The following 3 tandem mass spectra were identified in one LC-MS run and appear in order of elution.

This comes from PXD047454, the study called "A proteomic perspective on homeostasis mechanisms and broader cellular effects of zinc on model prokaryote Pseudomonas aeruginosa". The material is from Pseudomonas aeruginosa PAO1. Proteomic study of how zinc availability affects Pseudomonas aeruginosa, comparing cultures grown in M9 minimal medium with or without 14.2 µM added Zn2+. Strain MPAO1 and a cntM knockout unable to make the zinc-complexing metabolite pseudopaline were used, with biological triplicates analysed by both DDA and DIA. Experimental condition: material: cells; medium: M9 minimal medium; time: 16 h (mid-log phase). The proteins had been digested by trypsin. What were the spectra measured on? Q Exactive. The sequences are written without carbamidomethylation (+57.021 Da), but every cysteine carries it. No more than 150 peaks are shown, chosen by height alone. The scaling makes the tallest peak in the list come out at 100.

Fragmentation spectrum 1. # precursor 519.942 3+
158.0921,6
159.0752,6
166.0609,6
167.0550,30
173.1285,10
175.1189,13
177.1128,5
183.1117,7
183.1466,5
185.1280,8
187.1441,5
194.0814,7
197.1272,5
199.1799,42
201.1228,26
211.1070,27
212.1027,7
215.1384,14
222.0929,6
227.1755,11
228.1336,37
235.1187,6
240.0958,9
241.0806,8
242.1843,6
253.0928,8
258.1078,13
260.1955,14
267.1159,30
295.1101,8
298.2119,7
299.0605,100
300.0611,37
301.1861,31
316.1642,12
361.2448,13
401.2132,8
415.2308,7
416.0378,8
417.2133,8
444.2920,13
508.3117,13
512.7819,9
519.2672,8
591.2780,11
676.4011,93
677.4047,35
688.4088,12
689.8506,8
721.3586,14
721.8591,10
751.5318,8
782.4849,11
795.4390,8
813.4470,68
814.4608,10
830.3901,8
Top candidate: VQELM[+15.9949]QHPAFTLK (99%)
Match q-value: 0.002 | Observed mass: 1556.804 Da | Residues the ladder does not order: V1-Q2, E3-H7, P8-A9, L12-K13
Peak annotations:
mz,ion
260.20,y2
361.24,y3
508.31,y4
676.40,y6
228.13,b2
242.18,y2-18
721.36,y12-17^2
211.11,b2-17
316.16,internal PAF
417.21,internal PAFT
677.40,y6 M+1
721.86,y12-17^2 M+1

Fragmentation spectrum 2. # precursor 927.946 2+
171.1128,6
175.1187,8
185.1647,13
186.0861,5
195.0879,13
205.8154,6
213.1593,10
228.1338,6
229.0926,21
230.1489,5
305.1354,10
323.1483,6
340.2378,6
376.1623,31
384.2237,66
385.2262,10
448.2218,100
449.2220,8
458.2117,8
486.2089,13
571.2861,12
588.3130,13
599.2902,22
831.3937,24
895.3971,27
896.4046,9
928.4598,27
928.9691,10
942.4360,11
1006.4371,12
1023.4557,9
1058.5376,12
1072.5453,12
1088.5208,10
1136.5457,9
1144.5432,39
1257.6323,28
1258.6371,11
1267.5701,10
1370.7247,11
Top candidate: VINNFMIQGGGFEPGM[+15.9949]K (90%)
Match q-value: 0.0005 | Observed mass: 1853.877 Da | Residues the ladder does not order: V1-I2, N3-F5, G9-E13, P14-K17
Peak annotations:
mz,ion
448.22,y4
895.40,y9
1023.46,y10
1136.55,y11
1267.57,y12
213.16,b2
588.31,b5
230.15,y2-64
384.22,y4-64
831.39,y9-64
1006.44,y10-17
1072.55,y11-64
571.29,b5-17
185.16,a2
376.16,internal NNF
385.23,y4-64 M+1
449.22,y4 M+1
896.40,y9 M+1

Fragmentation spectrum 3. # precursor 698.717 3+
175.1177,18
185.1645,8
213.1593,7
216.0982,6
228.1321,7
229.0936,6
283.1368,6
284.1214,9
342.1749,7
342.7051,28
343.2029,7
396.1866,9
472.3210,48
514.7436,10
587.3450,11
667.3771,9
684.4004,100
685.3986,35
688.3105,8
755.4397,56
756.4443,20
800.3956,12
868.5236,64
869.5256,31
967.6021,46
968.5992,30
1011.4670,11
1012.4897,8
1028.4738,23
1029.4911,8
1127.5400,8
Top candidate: EGVQCLIGNGVVLAPDALLR (90%)
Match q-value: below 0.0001 | Observed mass: 2093.129 Da | Residues the ladder does not order: E1-I7, G8-G10, A17-L19
Peak annotations:
mz,ion
175.12,y1
472.32,y4
587.35,y5
684.40,y6
342.71,y6^2
755.44,y7
868.52,y8
967.60,y9
800.40,b7
1028.47,b10
1127.54,b11
667.38,y6-17
396.19,b4-18
1011.47,b10-17
185.16,internal VL-28
213.16,internal VL
228.13,internal VQ
229.09,internal GNG
284.12,internal APD
342.17,internal IGNG
685.40,y6 M+1
756.44,y7 M+1
869.53,y8 M+1
968.60,y9 M+1